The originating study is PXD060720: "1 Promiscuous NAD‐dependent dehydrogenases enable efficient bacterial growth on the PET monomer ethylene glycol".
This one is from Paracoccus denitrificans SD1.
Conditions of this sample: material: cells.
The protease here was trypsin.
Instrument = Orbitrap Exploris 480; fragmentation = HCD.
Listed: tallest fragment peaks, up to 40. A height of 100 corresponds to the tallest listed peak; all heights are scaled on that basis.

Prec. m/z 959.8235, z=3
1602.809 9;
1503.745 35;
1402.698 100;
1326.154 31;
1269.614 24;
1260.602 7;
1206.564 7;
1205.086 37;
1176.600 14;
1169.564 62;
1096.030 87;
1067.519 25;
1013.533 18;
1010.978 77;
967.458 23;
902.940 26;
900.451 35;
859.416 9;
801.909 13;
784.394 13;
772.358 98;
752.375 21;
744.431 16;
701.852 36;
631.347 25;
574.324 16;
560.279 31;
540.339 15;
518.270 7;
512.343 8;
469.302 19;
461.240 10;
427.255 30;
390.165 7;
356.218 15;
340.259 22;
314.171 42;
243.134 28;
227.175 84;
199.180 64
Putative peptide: IILEAFGLSESDVTPEYLKPDQAADR 99%
Mods: none; Chemical formula: C128H201N31O44; Calculated mass: 2876.4444 Da; Matched intensity: 97%; Bonds covered: 18 of 25; Protein match: TRAP transporter solute receptor, TAXI family (Pden_0664, A1AZT2); Residues whose order the peaks leave open: P15-E16, P20-D21, Q22-R26
Annotation:
199.180 a2
227.175 b2
243.134 internal LE
314.171 internal LEA
340.259 b3
356.218 internal ILE
390.165 internal PEY
427.255 internal ILEA
461.240 internal LEAF
469.302 b4
512.343 a5
540.339 b5
560.279 y5
631.347 internal PEYLK
701.852 y12++
744.431 b7
752.375 y13++
772.358 y7
801.909 y14++
859.416 y15++
900.451 y8
902.940 y16++
967.458 y17++
1010.978 y18++
1013.533 y9
1067.519 y19++
1096.030 y20++
1169.564 y21++
1176.600 y10
1205.086 y22++
1260.602 y23-H2O++
1269.614 y23++
1326.154 y24++
1402.698 y12
1503.745 y13
1602.809 y14